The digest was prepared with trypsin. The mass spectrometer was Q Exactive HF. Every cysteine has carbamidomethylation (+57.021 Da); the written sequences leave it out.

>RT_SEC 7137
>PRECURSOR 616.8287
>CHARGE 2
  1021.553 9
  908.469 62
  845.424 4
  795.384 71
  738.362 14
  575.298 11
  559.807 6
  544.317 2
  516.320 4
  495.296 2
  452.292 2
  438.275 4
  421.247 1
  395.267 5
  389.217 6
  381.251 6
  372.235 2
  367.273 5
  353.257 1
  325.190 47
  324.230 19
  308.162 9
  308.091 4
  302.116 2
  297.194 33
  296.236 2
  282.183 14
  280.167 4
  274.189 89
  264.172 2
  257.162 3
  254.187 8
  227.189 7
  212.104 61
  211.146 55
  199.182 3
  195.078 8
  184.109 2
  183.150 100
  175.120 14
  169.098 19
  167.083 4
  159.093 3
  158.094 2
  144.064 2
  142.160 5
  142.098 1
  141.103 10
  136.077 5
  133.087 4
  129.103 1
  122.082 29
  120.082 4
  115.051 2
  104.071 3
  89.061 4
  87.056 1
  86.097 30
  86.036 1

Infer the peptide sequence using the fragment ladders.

The uncharged mass of the precursor at m/z 616.8287 (2+) is 1231.643 Da.

The y series goes from the C-terminus, and its starting value is water plus a proton (19.018):
y1 175.120: +156.102 = R
y2 274.189: +99.069 = V
y3 389.217: +115.028 = D
y4 575.298: +186.081 = W
y5 738.362: +163.064 = Y
y6 795.384: +57.022 = G
y7 908.469: +113.085 = L/I
y8 1021.553: +113.084 = L/I
Intact peptide (MH+) less the final y ion: 211.10 = a gap that fits N + P (order open)

b ions read from the N-terminal end; the starting point is a proton (1.007):
b? 115.051: +114.044 = a gap consistent with N, or G + G
b? 212.104: +97.053 = P
b? 325.190: +113.086 = L/I
b? 438.275: +113.085 = L/I
b? 495.296: +57.021 = G

Together the steps give [114.044 Da]PLLGYWDVR, with each open stretch written as its mass. I and L are not distinguished.

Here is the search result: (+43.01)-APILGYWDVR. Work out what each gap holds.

(+43.01)-A weighs 114.043, for the gap of 114.044.
Peptide mass: 1231.635 Da (calculated).

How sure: strong, 85%
Peak labels:
mz,ion
175.12,y1 +R
274.19,y2 +V
389.22,y3 +D
575.30,y4 +W
738.36,y5 +Y
795.38,y6 +G
908.47,y7 +L
1021.55,y8 +I
559.81,y9²⁺ +P
115.05,b1 +(+43.01)-A
212.10,b2 +P
325.19,b3 +I
438.28,b4 +L
495.30,b5 +G
158.09,y1-NH3
257.16,y2-NH3
87.06,a1
184.11,a2
297.19,a3
183.15,int(PI-CO)
211.15,int(PI)
302.12,int(WD)
324.23,int(PIL)
381.25,int(PILG)
544.32,int(PILGY)
86.10,imm L/I
136.08,imm Y
159.09,imm W